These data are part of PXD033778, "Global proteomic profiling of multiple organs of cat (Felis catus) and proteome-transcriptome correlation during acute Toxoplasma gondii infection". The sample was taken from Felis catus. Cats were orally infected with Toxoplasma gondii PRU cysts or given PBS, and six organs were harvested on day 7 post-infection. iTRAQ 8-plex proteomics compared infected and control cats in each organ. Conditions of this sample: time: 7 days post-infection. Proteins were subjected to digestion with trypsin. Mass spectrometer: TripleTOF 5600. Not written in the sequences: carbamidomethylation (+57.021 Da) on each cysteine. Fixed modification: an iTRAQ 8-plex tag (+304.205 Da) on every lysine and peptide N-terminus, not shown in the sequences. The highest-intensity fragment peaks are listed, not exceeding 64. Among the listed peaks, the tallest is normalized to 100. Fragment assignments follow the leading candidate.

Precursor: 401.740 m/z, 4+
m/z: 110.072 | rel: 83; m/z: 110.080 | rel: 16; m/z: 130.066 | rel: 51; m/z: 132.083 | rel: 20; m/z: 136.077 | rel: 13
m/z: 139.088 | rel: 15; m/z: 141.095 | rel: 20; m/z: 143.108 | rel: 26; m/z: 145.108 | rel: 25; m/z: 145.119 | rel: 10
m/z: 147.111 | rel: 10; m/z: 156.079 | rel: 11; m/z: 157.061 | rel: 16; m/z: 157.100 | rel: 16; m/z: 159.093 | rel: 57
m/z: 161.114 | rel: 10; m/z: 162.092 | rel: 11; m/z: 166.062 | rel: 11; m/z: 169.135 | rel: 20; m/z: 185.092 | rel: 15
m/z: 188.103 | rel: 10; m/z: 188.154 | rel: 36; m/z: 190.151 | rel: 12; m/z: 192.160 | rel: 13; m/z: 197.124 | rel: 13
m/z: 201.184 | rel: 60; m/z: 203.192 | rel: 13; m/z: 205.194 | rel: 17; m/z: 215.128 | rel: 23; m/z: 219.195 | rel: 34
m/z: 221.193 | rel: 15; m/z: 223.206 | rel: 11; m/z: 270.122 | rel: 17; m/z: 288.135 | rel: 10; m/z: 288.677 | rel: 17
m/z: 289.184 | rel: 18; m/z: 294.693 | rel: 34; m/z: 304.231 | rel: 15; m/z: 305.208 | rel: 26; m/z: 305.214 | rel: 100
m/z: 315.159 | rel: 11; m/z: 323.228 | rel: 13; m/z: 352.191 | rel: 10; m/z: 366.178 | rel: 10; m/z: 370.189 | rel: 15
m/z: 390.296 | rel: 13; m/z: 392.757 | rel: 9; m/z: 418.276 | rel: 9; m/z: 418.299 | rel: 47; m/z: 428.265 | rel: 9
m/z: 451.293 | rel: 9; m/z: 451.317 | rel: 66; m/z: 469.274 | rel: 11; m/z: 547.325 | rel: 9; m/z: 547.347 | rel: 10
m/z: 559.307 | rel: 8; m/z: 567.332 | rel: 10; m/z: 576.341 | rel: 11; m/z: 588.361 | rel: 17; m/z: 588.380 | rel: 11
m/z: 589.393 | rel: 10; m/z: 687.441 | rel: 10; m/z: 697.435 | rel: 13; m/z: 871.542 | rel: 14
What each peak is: 110.072 immonium H; 159.093 immonium W; 294.693 y2^2; 305.214 cleaved tag; 390.296 a1; 392.757 y4^2; 418.299 b1; 451.317 y1; 547.347 b2; 588.380 y2; 687.441 y3; 871.542 y5
Suggested sequence: LEWSPVHK
Probability correct: 99%
Monoisotopic mass: 1602.9343 Da
Matched intensity: 35%
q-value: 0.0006
Protein's organism: Felis catus
Precursor neutral mass: 1602.931 Da
Residues the ladder does not order: none